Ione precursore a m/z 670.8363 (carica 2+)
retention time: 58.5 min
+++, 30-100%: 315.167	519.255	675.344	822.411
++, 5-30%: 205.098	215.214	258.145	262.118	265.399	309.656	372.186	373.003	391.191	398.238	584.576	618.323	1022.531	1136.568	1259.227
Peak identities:
y3 +SER: 391.191
y5 +VQ: 618.323
y6 +G: 675.344
y8 +K(lac)F: 1022.531
y10 +GG: 1136.568
b2 +GF: 205.098
b3 +G: 262.118
b5 +GK(lac): 519.255
b8 +FGV: 822.411
internal-GK(lac): 258.145
internal-GGK(lac): 315.167
internal-GVQS: 372.186
Sequence: GFGGK(lac)FGVQSER
Match confidence: 0.90
Formula: C59H89N17O19 | Monoisotopic mass: 1339.6521 Da | Backbone bonds with an ion: 8 of 11 | Protein match: Src substrate cortactin (CTTN, Q14247) | Location: 268-279 | Organism: Homo sapiens | Measured neutral mass: 1339.658 Da | Cleavage: one end was not made by the enzyme | Residues the ladder does not order: G1-F2, S10-R12

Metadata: Source species: Homo sapiens. Sample conditions: strain: HepG2; material: cells; health: hepatoblastoma; genotype: SIRT1 knockout; extract: lysine lactylation peptide enrichment (pan anti-Kla). The protein sample was treated with trypsin for digestion. Which instrument and fragmentation? Q Exactive HF and HCD.